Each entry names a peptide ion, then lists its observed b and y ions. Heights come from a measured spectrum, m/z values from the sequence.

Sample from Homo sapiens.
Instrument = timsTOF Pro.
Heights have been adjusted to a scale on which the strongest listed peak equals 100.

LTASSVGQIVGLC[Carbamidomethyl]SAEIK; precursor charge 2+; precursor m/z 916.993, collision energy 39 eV
260.197 | 67 "y2"
460.240 | 100 "b5"
547.309 | 40 "y5"
559.309 | 21 "b6"
616.330 | 40 "b7"
707.339 | 41 "y6"
744.389 | 24 "b8"
820.423 | 48 "y7"
857.473 | 37 "b9"
877.445 | 37 "y8"
956.541 | 24 "b10"
976.513 | 40 "y9"
1089.597 | 53 "y10"
1126.647 | 46 "b12"
1217.656 | 57 "y11"
1274.677 | 27 "y12"
1286.677 | 19 "b13"
1373.709 | 39 "b14"

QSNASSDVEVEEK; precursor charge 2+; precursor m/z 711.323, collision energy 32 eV
276.155 | 100 "y2"
330.141 | 88 "b3"
401.178 | 44 "b4"
405.198 | 60 "y3"
488.210 | 46 "b5"
504.266 | 63 "y4"
575.242 | 26 "b6"
633.309 | 58 "y5"
732.377 | 51 "y6"
847.404 | 86 "y7"
918.380 | 27 "b9"
934.436 | 65 "y8"
1017.448 | 34 "b10"
1021.468 | 31 "y9"
1092.505 | 72 "y10"
1146.491 | 11 "b11"
1206.548 | 25 "y11"
1293.580 | 38 "y12"

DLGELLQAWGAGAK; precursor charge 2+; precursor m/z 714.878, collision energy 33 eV
229.118 | 20 "b2"
275.171 | 48 "y3"
286.140 | 44 "b3"
346.208 | 19 "y4"
403.230 | 100 "y5"
415.182 | 36 "b4"
528.266 | 43 "b5"
589.309 | 27 "y6"
641.350 | 29 "b6"
660.346 | 18 "y7"
769.409 | 18 "b7"
788.405 | 45 "y8"
840.446 | 51 "b8"
901.489 | 26 "y9"
1014.573 | 41 "y10"
1026.526 | 25 "b9"
1143.616 | 57 "y11"
1200.637 | 30 "y12"

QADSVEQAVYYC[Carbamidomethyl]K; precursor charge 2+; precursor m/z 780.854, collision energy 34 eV
307.143 | 51 "y2"
315.130 | 38 "b3"
402.162 | 64 "b4"
470.207 | 49 "y3"
501.230 | 56 "b5"
630.273 | 59 "b6"
633.270 | 85 "y4"
732.339 | 34 "y5"
758.332 | 33 "b7"
803.376 | 100 "y6"
829.369 | 69 "b8"
928.437 | 38 "b9"
931.434 | 70 "y7"
1060.477 | 52 "y8"
1091.500 | 17 "b10"
1159.545 | 18 "y9"
1246.577 | 31 "y10"

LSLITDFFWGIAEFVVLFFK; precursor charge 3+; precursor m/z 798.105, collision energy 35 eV
294.181 | 17 "y2"
427.292 | 81 "b4"
554.334 | 71 "y4"
643.366 | 42 "b6"
653.402 | 73 "y5"
728.405 | 7 "y12^2"
752.471 | 77 "y6"
790.435 | 42 "b7"
899.539 | 27 "y7"
937.503 | 50 "b8"
1028.582 | 72 "y8"
1099.619 | 100 "y9"
1180.604 | 41 "b10"

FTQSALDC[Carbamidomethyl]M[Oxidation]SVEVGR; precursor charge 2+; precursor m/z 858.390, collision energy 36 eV
331.209 | 73 "y3"
377.182 | 47 "b3"
460.251 | 90 "y4"
464.214 | 58 "b4"
535.251 | 82 "b5"
646.352 | 100 "y6"
648.335 | 59 "b6"
793.387 | 70 "y7"
923.393 | 31 "b8"
1068.445 | 77 "y9"
1252.566 | 17 "y11"
1256.529 | 26 "b11"

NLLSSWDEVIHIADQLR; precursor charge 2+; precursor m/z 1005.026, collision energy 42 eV
341.218 | 45 "b3"
416.262 | 100 "y3"
531.289 | 79 "y4"
602.326 | 49 "y5"
701.362 | 31 "b6"
715.410 | 45 "y6"
852.469 | 30 "y7"
965.553 | 21 "y8"
1193.664 | 22 "y10"
1593.791 | 6 "b14"

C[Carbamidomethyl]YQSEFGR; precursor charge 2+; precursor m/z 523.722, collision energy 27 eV
232.140 | 30 "y2"
324.101 | 38 "b2"
379.209 | 37 "y3"
452.160 | 39 "b3"
508.251 | 27 "y4"
539.192 | 26 "b4"
595.283 | 66 "y5"
668.234 | 27 "b5"
723.342 | 100 "y6"
886.405 | 44 "y7"

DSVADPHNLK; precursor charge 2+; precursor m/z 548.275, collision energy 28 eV
302.135 | 63 "b3"
374.240 | 45 "y3"
488.199 | 53 "b5"
511.299 | 13 "y4"
585.251 | 63 "b6"
608.352 | 39 "y5"
723.378 | 78 "y6"
794.416 | 100 "y7"
836.353 | 34 "b8"
893.484 | 46 "y8"